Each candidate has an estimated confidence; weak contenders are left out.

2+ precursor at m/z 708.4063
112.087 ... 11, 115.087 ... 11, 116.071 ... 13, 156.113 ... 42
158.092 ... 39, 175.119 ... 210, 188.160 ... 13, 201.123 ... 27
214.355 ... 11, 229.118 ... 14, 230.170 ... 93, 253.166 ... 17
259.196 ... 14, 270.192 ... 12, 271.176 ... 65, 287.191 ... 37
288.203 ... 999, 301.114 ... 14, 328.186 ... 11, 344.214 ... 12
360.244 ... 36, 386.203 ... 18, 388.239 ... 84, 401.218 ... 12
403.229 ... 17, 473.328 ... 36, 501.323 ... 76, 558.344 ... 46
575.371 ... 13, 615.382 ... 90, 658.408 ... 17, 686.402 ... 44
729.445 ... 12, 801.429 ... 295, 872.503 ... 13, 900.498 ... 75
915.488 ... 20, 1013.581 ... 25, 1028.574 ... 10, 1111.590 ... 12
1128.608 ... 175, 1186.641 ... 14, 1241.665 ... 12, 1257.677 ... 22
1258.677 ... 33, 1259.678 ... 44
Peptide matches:
1) [+229.1629]-GTLGQDVIDIR (almost certain, 99%)
Modifications: a TMT 6/10/11-plex tag on the N-terminus | Formula: C58[13C]4H107N16[15N]O20 | Calculated monoisotopic mass: 1414.7983 Da | Mass error: -0.2 ppm | Explained intensity: 90% | Bonds covered: 10 of 10
Fragment assignments:
112.087 ... 11 [imm(R-NH3)], 115.087 ... 11 [unassigned], 116.071 ... 13 [unassigned], 156.113 ... 42 [unassigned]
158.092 ... 39 [y1-NH3], 175.119 ... 210 [y1], 188.160 ... 13 [unassigned], 201.123 ... 27 [ID-CO internal]
214.355 ... 11 [unassigned], 229.118 ... 14 [ID internal], 230.170 ... 93 [tag ion], 253.166 ... 17 [unassigned]
259.196 ... 14 [a1], 270.192 ... 12 [y2-H2O], 271.176 ... 65 [y2-NH3], 287.191 ... 37 [b1]
288.203 ... 999 [y2], 301.114 ... 14 [GQD internal], 328.186 ... 11 [DVI internal], 344.214 ... 12 [unassigned]
360.244 ... 36 [a2], 386.203 ... 18 [y3-NH3], 388.239 ... 84 [b2], 401.218 ... 12 [unassigned]
403.229 ... 17 [y3], 473.328 ... 36 [a3], 501.323 ... 76 [b3], 558.344 ... 46 [b4]
575.371 ... 13 [unassigned], 615.382 ... 90 [y5], 658.408 ... 17 [a5], 686.402 ... 44 [b5]
729.445 ... 12 [unassigned], 801.429 ... 295 [b6], 872.503 ... 13 [a7], 900.498 ... 75 [b7]
915.488 ... 20 [y8], 1013.581 ... 25 [b8], 1028.574 ... 10 [y9], 1111.590 ... 12 [b9-NH3]
1128.608 ... 175 [b9], 1186.641 ... 14 [unassigned], 1241.665 ... 12 [unassigned], 1257.677 ... 22 [unassigned]
1258.677 ... 33 [unassigned], 1259.678 ... 44 [unassigned]

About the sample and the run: The digesting enzyme was trypsin.